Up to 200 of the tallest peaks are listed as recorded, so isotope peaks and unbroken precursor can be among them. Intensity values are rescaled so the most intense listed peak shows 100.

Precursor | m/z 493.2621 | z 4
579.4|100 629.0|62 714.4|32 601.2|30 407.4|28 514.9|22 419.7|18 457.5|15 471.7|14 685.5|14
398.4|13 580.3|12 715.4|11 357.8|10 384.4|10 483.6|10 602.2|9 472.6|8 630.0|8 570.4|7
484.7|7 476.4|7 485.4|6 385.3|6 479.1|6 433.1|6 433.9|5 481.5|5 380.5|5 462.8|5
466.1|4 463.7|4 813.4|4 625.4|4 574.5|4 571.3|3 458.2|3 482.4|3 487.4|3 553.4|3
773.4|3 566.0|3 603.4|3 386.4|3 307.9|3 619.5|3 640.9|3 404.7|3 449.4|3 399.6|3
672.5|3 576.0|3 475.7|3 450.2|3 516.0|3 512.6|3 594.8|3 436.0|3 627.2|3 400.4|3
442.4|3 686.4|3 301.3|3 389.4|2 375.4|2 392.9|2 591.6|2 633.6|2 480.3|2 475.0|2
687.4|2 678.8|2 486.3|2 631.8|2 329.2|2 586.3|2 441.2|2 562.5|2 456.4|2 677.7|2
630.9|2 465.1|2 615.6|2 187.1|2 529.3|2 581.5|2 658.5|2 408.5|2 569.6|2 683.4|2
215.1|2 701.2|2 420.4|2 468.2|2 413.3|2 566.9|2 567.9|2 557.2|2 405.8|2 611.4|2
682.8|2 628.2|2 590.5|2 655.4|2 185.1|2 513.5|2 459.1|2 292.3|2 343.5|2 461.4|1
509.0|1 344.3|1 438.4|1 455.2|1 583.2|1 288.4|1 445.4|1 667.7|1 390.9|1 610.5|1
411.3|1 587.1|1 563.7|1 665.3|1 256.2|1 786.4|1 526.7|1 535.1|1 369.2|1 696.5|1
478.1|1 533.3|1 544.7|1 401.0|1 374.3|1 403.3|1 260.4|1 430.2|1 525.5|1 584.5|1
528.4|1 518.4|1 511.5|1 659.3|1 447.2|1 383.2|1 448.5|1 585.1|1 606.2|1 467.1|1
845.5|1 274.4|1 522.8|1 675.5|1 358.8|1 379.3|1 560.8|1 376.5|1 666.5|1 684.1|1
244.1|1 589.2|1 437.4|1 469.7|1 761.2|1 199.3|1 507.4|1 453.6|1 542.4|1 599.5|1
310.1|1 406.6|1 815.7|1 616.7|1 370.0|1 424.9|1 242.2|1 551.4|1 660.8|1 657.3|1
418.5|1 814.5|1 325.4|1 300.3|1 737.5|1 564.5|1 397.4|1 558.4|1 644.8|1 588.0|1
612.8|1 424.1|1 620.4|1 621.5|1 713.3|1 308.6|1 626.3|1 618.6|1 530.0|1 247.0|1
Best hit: RVETDLVEYGAVEQHPK, 99%
Formula: C86H136N24O29; Error: +14.6 ppm; Backbone bonds with an ion: 4 of 16; Precursor neutral mass: 1969.019 Da
Labelled peaks: 579.4 [y10++] | 629.0 [y11++] | 714.4 [b6] | 601.2 [b5] | 407.4 [b7++] | 514.9 [y9++] | 419.7 [y11+++] | 457.5 [y12+++] | 471.7 [b8++] | 685.5 [y12++] | 715.4 [b6 isotope] | 357.8 [b6++] | 602.2 [b5 isotope] | 813.4 [b7] | 814.5 [b7 isotope]

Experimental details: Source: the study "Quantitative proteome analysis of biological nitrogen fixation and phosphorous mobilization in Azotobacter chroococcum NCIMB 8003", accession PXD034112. Recorded for this sample: organism: Azotobacter chroococcum; strain: NCIMB 8003; material: cells. Proteins were digested with trypsin. Peptides were fragmented with CID and the spectra were recorded on Orbitrap Fusion. Expect fragment mass errors of up to 0.5 m/z.